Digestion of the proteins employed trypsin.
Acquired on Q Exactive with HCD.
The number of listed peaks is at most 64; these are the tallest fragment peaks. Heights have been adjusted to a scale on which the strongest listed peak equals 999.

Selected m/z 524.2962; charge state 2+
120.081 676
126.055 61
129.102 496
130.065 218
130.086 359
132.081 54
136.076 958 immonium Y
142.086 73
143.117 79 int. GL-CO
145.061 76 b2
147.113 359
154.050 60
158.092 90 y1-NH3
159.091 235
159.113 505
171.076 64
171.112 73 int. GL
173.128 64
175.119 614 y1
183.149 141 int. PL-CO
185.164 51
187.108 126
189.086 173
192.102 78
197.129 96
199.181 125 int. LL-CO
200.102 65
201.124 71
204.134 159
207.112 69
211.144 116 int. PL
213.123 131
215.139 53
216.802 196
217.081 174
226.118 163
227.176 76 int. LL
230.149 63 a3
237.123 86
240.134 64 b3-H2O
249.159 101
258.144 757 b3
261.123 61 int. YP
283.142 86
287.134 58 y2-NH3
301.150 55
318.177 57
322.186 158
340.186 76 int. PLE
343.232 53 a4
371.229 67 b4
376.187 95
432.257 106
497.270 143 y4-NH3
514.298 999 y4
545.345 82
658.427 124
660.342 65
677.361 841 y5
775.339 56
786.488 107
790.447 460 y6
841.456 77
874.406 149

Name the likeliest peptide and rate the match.
SGLLYPLER
Probability correct: 99%

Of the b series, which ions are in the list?
b2, b3 and b4.

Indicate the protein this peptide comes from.
FACT complex subunit SSRP1 (Ssrp1, Q08943), residues 349 to 357.

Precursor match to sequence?
We calculate m/z 524.2953, so the error is +1.7 ppm.